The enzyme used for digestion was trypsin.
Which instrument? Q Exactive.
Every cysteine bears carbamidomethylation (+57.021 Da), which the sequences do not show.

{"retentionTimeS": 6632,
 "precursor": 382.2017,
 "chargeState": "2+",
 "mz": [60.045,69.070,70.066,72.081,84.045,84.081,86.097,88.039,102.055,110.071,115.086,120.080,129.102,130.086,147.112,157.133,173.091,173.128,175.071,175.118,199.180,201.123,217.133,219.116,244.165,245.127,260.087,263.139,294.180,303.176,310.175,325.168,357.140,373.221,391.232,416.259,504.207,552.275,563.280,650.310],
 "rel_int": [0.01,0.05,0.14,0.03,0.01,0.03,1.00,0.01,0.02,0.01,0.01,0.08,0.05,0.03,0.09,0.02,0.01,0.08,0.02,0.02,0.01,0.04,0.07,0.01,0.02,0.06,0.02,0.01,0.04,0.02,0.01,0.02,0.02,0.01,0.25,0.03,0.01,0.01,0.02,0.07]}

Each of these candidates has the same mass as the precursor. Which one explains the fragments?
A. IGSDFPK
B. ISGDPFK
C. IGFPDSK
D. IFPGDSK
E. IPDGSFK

Candidate B. How many b and y ions match? 4 for A, 6 for B, 2 for C, 2 for D and 3 for E.

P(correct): 98%
Peak identities:
60.05: imm S
70.07: imm P
84.08: imm K-NH3
86.10: imm L/I
88.04: imm D
120.08: imm F
129.10: y1-H2O
130.09: y1-NH3
147.11: y1
173.13: a2
201.12: b2
217.13: PF-CO internal
245.13: PF internal
260.09: SGD internal
294.18: y2
357.14: SGDP internal
373.22: y3-H2O
391.23: y3
563.28: y5
650.31: y6